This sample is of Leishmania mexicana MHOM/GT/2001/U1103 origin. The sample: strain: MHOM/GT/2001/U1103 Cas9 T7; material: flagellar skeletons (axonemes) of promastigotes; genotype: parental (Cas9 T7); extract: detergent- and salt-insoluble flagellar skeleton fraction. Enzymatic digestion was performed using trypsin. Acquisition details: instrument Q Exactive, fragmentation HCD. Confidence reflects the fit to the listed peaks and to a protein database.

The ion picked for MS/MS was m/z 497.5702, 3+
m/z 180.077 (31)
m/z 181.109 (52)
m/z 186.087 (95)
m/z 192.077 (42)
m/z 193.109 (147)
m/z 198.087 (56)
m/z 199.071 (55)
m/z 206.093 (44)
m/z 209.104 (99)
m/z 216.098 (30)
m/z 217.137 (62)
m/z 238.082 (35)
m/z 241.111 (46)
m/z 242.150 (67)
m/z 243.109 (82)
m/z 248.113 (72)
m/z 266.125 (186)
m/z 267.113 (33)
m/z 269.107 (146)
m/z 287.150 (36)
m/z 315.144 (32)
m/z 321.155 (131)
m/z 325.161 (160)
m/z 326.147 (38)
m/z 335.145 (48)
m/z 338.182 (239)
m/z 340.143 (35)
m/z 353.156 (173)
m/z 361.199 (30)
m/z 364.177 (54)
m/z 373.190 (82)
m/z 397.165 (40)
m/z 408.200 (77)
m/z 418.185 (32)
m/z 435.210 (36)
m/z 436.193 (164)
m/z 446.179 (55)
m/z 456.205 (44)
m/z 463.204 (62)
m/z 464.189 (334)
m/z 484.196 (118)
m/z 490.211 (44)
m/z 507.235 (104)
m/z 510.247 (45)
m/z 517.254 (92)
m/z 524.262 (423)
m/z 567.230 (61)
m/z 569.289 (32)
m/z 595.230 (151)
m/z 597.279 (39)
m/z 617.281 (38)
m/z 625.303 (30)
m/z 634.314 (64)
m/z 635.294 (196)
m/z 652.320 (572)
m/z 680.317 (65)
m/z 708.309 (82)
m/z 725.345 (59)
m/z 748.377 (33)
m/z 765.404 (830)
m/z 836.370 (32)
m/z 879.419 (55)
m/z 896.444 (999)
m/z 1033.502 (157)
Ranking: {"GGQSGAHMIQWYR": "high"}
Modifications: none; Monoisotopic mass: 1489.6885 Da; Share of listed intensity explained: 68%; Bond coverage: 7 of 12; Source protein: Uncharacterized protein (LMXM_31_3010, E9B384); Species: Leishmania mexicana
Matched peaks: 181.109 -> internal AH-CO; 186.087 -> internal GQ; 198.087 -> internal QS-H2O; 209.104 -> internal AH; 216.098 -> internal QS; 241.111 -> internal HM-CO; 242.150 -> internal IQ; 243.109 -> b3; 266.125 -> internal GAH; 269.107 -> internal HM; 287.150 -> internal QW-CO; 315.144 -> internal QW; 321.155 -> y2-NH3; 338.182 -> y2; 340.143 -> internal AHM; 353.156 -> internal SGAH; 373.190 -> internal MIQ; 397.165 -> internal GAHM; 507.235 -> y3-NH3; 510.247 -> internal HMIQ; 517.254 -> y7^2; 524.262 -> y3; 635.294 -> y4-NH3; 652.320 -> y4; 680.317 -> y11-NH3^2; 748.377 -> y5-NH3; 765.404 -> y5; 879.419 -> y6-NH3; 896.444 -> y6; 1033.502 -> y7